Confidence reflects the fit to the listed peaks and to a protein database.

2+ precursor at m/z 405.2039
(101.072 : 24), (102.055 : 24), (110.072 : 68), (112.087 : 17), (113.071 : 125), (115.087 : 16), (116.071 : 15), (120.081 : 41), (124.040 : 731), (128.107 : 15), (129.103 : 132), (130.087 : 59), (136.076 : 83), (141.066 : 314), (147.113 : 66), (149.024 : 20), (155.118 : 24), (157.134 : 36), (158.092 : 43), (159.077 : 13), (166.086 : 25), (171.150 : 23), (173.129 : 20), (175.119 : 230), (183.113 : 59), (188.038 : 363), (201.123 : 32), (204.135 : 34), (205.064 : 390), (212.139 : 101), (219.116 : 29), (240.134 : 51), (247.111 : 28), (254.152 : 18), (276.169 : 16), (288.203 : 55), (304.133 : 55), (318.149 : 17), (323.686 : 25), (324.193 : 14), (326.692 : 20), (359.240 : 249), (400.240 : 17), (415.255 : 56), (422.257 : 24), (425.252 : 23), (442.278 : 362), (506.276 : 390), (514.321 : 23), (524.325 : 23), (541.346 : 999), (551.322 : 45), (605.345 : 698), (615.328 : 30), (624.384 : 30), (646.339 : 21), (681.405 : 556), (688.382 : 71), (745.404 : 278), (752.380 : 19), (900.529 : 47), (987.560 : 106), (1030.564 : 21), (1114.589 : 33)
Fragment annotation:
541.346,y5-CH4SO
605.345,y5
506.276,y4
205.064,b2
442.278,y4-CH4SO
141.066,b2-CH4SO
359.240,y3
175.119,y1
688.382,y6-CH4SO
304.133,b3
288.203,y2
240.134,b3-CH4SO
158.092,y1-NH3
752.380,y6
112.087,imm. R-NH3
318.149,VM[Oxidation]A internal
Plausible peptides:
1) GM[Oxidation]VM[Oxidation]ALR (prob. 0.99)
Molecular formula: C32H60N10O10S2
Calculated mass: 808.3935 Da
Precursor error: -0.4 ppm
Matched intensity: 52%
Backbone bonds with an ion: 6 of 6
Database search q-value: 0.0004
Source protein: Acetyl-CoA carboxylase, putative (Tb08.10K10.720, Q57YR7)
Organism: Trypanosoma brucei
Measured neutral mass: 808.393 Da

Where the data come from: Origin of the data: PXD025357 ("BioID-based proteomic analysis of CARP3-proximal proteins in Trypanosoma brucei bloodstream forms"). Source organism: Trypanosoma brucei. Enzyme: trypsin. The data come from Q Exactive. Note that fragments of known charge are reported as if singly charged.